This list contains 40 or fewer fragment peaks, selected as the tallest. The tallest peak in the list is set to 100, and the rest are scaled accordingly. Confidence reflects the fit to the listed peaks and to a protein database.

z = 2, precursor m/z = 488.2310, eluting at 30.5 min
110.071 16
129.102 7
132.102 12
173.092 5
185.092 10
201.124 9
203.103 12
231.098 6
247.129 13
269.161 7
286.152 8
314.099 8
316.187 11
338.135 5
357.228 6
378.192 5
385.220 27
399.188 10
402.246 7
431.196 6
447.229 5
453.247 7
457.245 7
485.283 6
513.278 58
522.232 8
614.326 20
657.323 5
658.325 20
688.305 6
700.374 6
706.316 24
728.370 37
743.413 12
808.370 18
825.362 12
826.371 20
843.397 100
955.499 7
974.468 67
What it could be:
1. (pyro)-QPEANPSHL	0.80
Peak assignments: 110.071 immonium H | 132.102 y1 | 453.247 y4 | 269.161 y2 | 338.135 b3

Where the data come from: Source organism: Homo sapiens. The sample: material: primary tumor tissue (large intestine); clinical group: colorectal adenocarcinoma; extract: HLA class I peptides (W6/32 immunoprecipitation). The experiment did not involve protease digestion of the sample. Instrument = Orbitrap Ascend.